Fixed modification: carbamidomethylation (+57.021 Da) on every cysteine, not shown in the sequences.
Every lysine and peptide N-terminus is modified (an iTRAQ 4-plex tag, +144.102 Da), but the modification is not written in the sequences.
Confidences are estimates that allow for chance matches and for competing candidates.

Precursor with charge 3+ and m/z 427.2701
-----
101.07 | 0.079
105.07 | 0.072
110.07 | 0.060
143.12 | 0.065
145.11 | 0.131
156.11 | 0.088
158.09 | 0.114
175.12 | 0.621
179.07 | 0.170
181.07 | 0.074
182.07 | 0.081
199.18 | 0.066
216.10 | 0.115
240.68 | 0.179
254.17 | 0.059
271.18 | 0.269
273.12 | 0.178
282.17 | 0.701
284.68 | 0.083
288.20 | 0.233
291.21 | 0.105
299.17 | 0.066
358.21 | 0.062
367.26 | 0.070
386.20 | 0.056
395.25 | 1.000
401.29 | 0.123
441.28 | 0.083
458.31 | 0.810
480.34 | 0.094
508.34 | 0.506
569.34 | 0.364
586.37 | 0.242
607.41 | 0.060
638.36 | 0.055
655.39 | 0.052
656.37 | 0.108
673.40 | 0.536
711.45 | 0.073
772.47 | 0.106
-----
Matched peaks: y1 +R (175.12), y2 +I (288.20), y3 +L (401.29), y4 +G (458.31), y5 +Q (586.37), y6 +S (673.40), y7 +V (772.47), b1 +H (282.17), b2 +I (395.25), b3 +L (508.34), b4 +V (607.41), y1-NH3 (158.09), y2-NH3 (271.18), y4-NH3 (441.28), y5-NH3 (569.34), y6-H2O (655.39), y6-NH3 (656.37), a1 (254.17), a2 (367.26), a3 (480.34), int. SQ (216.10), int. SQG (273.12), int. QGL (299.17), int. SQGL (386.20), Imm-Q (101.07), Imm-H (110.07), cleaved tag (145.11)
Assignment: HILVSQGLIR - 0.99
Chemical formula: C55[13C]3H102N17[15N]O14
Theoretical neutral mass: 1278.7894 Da
Precursor error: -0.7 ppm
Matched intensity: 85%
Bonds covered: 9 of 9
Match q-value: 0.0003
Taxon: Mus musculus
Order taken from the database: none

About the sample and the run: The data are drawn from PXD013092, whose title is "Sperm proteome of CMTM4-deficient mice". Origin (species): Mus musculus. Sample conditions: material: sperm; itraq mix: Cmtm4 knockout and wild type. Cleaved with trypsin. Source instrument: Q Exactive.